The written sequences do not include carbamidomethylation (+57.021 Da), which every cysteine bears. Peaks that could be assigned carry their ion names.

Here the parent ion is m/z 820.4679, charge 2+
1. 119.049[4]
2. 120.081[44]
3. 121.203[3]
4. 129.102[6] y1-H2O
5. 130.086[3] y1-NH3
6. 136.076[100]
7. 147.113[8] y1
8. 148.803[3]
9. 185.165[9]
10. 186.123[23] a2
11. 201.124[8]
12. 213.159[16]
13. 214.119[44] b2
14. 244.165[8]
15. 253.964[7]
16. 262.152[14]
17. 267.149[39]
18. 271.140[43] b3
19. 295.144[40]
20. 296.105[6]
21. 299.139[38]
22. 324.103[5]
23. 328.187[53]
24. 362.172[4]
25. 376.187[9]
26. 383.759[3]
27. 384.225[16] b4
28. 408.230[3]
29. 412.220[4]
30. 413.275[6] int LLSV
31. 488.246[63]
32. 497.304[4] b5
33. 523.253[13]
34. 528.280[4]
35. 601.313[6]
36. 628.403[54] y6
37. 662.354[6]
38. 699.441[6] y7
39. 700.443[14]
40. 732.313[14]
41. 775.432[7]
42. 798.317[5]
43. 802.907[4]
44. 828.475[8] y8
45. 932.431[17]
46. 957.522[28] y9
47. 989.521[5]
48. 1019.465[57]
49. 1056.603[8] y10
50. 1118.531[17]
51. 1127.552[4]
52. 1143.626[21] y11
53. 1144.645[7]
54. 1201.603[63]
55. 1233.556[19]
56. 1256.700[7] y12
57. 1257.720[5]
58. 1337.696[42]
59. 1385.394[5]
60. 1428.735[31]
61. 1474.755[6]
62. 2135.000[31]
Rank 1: NVGLLSVEEAPGLTLK, secure
PTMs: none
Share of listed intensity explained: 25%
Cleavages seen: 10 of 15
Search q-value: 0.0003
Species: Nematostella vectensis
Observed mass: 1638.921 Da
Order not shown by the fragments: N1-V2, P11-L15

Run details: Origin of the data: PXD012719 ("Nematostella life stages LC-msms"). The sample was prepared from Nematostella vectensis. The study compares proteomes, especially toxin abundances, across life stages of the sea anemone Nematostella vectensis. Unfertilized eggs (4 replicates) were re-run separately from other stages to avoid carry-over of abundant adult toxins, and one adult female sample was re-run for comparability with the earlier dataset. Cleavage enzyme: trypsin. Run on Q Exactive. The software merged each recognised isotope cluster into one peak at charge 1.